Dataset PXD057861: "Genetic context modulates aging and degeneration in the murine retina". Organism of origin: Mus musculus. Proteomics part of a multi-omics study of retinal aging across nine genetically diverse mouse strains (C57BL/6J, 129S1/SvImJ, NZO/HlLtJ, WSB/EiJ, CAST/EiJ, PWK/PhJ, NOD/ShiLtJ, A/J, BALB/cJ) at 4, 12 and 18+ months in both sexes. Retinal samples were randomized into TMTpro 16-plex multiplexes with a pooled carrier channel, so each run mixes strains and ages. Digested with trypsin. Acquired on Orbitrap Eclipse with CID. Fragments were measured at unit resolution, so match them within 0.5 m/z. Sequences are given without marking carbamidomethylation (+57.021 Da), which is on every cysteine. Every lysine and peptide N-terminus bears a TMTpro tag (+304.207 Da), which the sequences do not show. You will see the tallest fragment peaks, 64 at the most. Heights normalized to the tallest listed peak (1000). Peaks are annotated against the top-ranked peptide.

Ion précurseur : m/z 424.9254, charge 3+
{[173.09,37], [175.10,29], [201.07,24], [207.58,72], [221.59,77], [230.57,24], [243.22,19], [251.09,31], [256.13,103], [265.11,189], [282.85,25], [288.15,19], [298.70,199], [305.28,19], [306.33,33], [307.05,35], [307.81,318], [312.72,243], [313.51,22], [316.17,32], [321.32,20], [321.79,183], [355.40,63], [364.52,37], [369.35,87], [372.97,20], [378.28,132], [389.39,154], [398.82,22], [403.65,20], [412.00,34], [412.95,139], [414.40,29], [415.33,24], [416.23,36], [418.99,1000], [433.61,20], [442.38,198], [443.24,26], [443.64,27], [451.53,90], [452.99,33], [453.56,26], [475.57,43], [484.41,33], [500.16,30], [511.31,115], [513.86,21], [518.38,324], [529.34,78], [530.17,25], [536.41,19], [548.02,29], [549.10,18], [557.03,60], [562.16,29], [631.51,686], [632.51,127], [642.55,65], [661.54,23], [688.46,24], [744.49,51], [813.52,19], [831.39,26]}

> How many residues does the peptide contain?
8 residues.

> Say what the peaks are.
389.39 y3, 518.38 y4, 631.51 y5, 744.49 y6, 372.97 y6^2, 442.38 b1, 529.34 b2, 265.11 b2^2, 642.55 b3, 321.79 b3^2, 378.28 b4^2, 511.31 b2-H2O, 369.35 b4-H2O^2, 414.40 a1, 418.99 precursor-H2O^3, 443.24 b1 13C, 530.17 b2 13C, 632.51 y5 13C

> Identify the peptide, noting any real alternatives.
HSIIETLR
Posterior probability: 99%

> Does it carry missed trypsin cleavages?
Missed sites: 0.

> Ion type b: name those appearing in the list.
b1, b2, b3 and b4.

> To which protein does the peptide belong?
Heat shock protein HSP 90-alpha (Hsp90aa1, P07901), residues 641 to 648.

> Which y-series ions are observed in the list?
y3, y4, y5 and y6.